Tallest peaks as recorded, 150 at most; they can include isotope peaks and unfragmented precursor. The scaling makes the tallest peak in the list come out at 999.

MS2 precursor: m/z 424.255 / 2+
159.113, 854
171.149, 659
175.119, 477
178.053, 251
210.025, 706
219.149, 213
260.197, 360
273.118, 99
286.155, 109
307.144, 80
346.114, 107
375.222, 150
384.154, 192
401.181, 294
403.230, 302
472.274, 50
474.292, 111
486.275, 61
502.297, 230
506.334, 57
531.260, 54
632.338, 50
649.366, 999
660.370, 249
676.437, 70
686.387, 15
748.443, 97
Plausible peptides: {"VVFVIDR": "99%"}
Monoisotopic mass: 846.4963 Da
Share of listed intensity explained: 41%
Bond coverage: 4 of 6
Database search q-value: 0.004
Measured neutral mass: 846.495 Da
Stretches of unproven order: I5-D6
Peak labels:
mz,ion
171.149,a2+
175.119,y1+
273.118,y2-NH3+
403.230,y3+
502.297,y4+
632.338,y5-NH3+
649.366,y5+

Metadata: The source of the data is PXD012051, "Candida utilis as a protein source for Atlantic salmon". Species: Salmo salar. Recorded for this sample: material: blood plasma. Enzymatic digestion was performed using trypsin. Measured on Q Exactive.